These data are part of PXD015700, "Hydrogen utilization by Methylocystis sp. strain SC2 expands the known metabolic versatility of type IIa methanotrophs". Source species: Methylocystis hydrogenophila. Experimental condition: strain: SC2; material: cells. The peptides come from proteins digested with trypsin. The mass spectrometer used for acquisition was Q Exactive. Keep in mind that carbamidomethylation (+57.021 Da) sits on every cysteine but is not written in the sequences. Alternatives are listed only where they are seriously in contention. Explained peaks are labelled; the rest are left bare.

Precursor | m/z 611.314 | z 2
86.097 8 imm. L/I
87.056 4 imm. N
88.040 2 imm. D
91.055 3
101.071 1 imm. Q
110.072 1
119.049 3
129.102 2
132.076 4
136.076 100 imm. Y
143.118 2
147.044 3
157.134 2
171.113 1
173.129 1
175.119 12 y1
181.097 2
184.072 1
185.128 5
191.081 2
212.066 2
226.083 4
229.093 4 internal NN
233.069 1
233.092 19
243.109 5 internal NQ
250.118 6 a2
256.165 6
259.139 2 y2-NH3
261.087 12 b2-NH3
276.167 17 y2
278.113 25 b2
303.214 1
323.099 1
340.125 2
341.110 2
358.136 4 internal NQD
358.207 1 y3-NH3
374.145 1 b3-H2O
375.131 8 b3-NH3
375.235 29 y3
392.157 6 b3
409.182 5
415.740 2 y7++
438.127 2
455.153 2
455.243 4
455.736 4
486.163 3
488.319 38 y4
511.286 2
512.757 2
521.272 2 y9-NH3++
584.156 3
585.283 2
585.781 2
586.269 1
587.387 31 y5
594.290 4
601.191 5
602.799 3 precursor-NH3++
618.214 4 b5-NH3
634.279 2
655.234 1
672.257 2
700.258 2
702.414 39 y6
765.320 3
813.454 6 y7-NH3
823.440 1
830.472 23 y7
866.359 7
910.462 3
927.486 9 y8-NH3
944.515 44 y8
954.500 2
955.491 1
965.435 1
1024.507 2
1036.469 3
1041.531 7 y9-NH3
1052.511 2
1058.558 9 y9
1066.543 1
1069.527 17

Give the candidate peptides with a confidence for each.
#1 YNNQDVIVTR (confidence 0.99)

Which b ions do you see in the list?
b2 and b3.

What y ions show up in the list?
y1, y2, y3, y4, y5, y6, y7, y8 and y9.

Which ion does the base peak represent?
The peak at m/z 136.076 is imm. Y: the immonium ion of tyrosine.

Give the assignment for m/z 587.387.
m/z 587.387 is assigned as y5, that is, the last 5 residues (VIVTR), charge 1+.